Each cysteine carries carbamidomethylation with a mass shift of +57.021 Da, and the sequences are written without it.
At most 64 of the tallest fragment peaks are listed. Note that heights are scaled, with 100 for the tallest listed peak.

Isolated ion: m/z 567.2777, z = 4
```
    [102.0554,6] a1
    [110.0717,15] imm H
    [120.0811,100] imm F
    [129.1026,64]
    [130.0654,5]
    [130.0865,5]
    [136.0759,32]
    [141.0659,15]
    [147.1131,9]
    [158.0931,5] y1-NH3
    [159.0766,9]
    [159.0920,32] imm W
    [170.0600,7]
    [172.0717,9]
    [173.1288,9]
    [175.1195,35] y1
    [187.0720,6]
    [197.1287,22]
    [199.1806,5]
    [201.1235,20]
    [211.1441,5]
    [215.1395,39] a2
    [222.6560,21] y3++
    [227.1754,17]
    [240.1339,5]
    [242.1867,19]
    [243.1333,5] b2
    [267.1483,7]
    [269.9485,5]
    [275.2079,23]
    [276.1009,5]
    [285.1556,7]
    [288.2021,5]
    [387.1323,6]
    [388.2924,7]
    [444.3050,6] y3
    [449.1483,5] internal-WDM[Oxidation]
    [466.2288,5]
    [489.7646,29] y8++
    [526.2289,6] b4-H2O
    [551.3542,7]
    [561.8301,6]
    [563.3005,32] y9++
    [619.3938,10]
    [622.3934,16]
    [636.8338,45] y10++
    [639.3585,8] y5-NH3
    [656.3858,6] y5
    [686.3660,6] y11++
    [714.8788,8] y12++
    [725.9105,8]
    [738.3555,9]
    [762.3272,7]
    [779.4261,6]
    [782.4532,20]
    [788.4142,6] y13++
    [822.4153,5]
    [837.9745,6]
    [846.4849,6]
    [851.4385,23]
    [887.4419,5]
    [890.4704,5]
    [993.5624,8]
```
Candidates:
1) EIWDM[Oxidation]FGVFFANHPDLRR | confident, 99%
Mods: oxidation on M5
Elemental formula: C105H148N28O27S
Calculated mass: 2265.0789 Da
Precursor error: +1.2 ppm
Cleavages seen: 10 of 17
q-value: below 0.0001
Precursor neutral mass: 2265.082 Da
Order not shown by the fragments: E1-I2, W3-M5, A11-H13, P14-D15, L16-R17
Looks chimeric with: ADLEM[Oxidation]QIESLKEELAYLKK (4+, m/z 567.55): y1 147.1131, b2 187.0720, y2 275.2079, y3 388.2924, y4 551.3542, y5 622.3934, y8 993.5624

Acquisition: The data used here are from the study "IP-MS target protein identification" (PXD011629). Conditions of this sample: material: SDS-PAGE gel band of immunoprecipitate; treatment: immunoprecipitation with monoclonal antibody; extract: antibody pull-down, in-gel digest. Proteins were cut into peptides with trypsin. The data were collected using HCD fragmentation.